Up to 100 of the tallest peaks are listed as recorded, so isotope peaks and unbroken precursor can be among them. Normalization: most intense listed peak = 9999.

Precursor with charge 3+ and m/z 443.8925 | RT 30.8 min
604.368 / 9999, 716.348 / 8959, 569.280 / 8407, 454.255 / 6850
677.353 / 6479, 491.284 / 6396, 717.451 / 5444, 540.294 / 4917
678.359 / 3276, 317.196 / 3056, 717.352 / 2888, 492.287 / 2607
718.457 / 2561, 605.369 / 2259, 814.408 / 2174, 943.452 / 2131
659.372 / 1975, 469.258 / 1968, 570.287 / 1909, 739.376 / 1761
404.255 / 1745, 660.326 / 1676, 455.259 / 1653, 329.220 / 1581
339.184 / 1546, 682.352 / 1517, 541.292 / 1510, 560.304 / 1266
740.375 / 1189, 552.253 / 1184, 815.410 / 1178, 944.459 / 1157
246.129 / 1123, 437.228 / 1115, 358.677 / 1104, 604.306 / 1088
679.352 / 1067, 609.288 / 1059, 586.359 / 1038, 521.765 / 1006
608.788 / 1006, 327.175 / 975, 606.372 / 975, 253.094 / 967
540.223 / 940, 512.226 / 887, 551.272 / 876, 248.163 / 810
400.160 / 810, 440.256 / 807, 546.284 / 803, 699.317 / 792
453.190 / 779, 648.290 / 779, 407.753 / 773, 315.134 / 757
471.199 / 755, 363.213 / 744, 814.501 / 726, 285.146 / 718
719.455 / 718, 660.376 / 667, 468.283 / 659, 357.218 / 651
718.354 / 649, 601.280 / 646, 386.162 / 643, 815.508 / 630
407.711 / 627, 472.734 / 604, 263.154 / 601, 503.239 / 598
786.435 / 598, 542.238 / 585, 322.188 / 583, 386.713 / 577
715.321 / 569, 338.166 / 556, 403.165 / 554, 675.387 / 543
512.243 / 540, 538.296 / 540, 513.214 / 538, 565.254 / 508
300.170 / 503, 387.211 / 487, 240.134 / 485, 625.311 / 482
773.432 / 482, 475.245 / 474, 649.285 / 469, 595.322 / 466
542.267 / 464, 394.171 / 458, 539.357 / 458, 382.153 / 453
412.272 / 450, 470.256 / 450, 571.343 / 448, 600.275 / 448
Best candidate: IC[Propionamide]VEHHAFFR, firm
Theoretical neutral mass: 1328.6448 Da
Intensity explained: 22%
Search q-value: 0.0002
From protein: FERM, ARHGEF and pleckstrin domain-containing protein 1 (FARP1, Q9Y4F1)
Position in protein: 308-317
Neutral mass: 1328.656 Da
Stretches of unproven order: F9-R10
What each peak is: y_2+ (322.19) | y_5++ (339.18) | y_6++ (407.71) | y_3+ (469.26) | y_8++ (521.77) | y_4+ (540.29) | y_4+ 13C (541.29) | y_9-NH3++ (600.28) | y_9++ (608.79) | y_9++ 13C (609.29) | y_5-NH3+ (660.33) | y_5+ (677.35) | y_5+ 13C (678.36) | y_6+ (814.41) | y_6+ 13C (815.41) | y_7+ (943.45) | y_7+ 13C (944.46)
Probably mixed in: APIISGVTK/2 at m/z 443.28, with y_2+ (248.16) | y_5+ (491.28) | y_6+ (604.37) | y_7+ (717.45) | y_8+ (814.50)

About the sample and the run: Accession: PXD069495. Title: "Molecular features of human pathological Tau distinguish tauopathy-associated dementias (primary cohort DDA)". Sample organism: Homo sapiens. Sample details: material: cerebral cortex; clinical group: chronic traumatic encephalopathy; extract: sarkosyl-insoluble fraction. The protease here was trypsin. These spectra were measured on timsTOF Pro.